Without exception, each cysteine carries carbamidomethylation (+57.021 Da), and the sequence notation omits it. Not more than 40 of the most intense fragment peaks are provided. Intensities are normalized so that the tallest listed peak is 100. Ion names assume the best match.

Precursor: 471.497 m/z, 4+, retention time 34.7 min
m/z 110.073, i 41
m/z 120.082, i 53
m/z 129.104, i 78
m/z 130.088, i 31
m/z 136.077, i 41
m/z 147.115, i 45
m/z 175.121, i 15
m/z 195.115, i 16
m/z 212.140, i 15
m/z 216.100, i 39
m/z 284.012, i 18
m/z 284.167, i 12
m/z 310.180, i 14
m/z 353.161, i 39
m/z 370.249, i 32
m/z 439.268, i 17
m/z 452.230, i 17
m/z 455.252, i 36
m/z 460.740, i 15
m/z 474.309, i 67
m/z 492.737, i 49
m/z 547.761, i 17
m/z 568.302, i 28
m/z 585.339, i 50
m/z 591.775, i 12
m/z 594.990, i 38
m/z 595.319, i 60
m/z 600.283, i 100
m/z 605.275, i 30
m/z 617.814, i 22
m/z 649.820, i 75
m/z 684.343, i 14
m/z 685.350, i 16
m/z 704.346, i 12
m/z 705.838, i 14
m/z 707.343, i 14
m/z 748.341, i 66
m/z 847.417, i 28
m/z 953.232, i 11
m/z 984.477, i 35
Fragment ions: y1 +K = 147.115 | y2 +Y = 310.180 | y6 = 748.341 | y7 +V = 847.417 | y8 +H = 984.477 | y8^2 = 492.737 | y10^2 +SQ = 600.283 | y11^2 +V = 649.820 | b3 +KIQ = 370.249 | b5 +SQ = 585.339 | y1-18 = 129.104 | y1-17 = 130.088 | y6-64 = 684.343 | y8-64^2 = 460.740 | y9-18^2 = 547.761 | y10-17^2 = 591.775 | b4-18 = 439.268 | b5-18^2 = 284.167 | internal-QS = 216.100 | internal-SQH = 353.161 | internal-VSQH = 452.230 | immonium H = 110.073 | immonium F = 120.082 | immonium Y = 136.077
Leading candidate: KIQSQVSQHVGSM[+15.9949]FYK 99%
Calculated mass: 1881.9407 Da; Share of listed intensity explained: 69%; Bonds covered: 8 of 15; Protein match: Sterile alpha motif domain-containing protein 7 (SAMD7, Q7Z3H4); Location: 380-395; Measured neutral mass: 1881.959 Da; Order not shown by the fragments: K1-Q3, S4-Q5, S7-Q8, G11-F14

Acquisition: Taxonomy: Homo sapiens. Fragmentation technique: HCD.